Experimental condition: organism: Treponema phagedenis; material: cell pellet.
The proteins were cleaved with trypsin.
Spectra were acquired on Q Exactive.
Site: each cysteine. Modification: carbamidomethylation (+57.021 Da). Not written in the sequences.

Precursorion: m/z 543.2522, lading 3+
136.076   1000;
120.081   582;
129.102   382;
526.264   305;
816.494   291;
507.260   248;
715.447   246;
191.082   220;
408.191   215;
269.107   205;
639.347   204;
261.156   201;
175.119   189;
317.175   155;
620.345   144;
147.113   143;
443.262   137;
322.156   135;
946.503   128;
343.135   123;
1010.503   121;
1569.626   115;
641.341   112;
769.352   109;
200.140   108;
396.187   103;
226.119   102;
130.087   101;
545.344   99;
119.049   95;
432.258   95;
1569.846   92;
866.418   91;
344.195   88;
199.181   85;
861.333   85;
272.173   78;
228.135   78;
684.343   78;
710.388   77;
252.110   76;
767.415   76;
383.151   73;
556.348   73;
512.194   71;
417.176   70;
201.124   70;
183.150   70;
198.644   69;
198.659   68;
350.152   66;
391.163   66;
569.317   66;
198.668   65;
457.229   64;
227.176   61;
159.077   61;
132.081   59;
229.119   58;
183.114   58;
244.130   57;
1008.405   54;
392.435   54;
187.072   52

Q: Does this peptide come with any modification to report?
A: Yes: oxidation on M10.

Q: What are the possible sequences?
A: YWMHNEFLVM[Oxidation]NK [very high, 99%]

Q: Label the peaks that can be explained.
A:
  147.113 y1+
  261.156 y2+
  408.191 y3+
  507.260 y4+
  620.345 y5+
  767.415 y6+
  1010.503 y8+
  350.152 b2+
  861.333 b6+
  1008.405 b7+
  129.102 y1-H2O+
  130.087 y1-NH3+
  244.130 y2-NH3+
  344.195 y3-CH4SO+
  391.163 y3-NH3+
  443.262 y4-CH4SO+
  556.348 y5-CH4SO+
  946.503 y8-CH4SO+
  322.156 a2+
  383.151 internal MHN
  512.194 internal MHNE
  120.081 imm F
  136.076 imm Y
Likely co-fragmented peptide: GNVTGIIGLSR (2+), giving y1+ 175.119, y4+ 432.258, y5+ 545.344, y7+ 715.447, y8+ 816.494